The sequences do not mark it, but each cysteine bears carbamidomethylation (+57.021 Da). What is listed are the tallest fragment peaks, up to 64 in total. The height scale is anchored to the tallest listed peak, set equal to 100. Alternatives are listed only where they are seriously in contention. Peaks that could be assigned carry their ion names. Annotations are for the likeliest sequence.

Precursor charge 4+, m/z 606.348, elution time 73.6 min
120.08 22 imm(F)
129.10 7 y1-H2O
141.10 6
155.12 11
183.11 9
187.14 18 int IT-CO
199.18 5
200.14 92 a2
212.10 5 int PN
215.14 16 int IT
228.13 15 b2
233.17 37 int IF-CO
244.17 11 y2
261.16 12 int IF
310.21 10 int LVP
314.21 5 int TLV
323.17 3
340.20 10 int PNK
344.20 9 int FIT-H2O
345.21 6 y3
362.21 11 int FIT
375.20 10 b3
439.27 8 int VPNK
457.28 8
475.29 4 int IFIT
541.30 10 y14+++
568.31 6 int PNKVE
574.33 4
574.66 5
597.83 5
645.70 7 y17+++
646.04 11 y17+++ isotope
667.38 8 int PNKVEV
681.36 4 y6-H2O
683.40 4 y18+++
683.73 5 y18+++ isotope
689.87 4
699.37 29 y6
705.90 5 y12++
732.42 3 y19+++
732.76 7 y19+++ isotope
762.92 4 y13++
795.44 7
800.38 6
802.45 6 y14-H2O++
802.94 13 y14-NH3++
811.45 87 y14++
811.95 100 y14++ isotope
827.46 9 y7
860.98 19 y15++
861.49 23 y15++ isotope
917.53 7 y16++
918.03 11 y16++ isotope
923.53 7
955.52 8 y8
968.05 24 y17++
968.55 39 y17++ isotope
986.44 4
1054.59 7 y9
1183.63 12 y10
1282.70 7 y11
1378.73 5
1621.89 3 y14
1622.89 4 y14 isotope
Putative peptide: NIFITLVPNKVEVQKPQETPK (confidence 99%)
PTMs: none | From protein: Translation initiation factor IF-3 (KIW84_040294, A0A9D5APJ7) | Observed mass: 2421.363 Da | Residues the ladder does not order: N1-I2, P16-E18, P20-K21

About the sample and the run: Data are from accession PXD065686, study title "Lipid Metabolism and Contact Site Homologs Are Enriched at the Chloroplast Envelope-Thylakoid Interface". The sample was prepared from Lathyrus oleraceus. The digest was prepared with trypsin. Mass spectrometer used: Orbitrap Eclipse.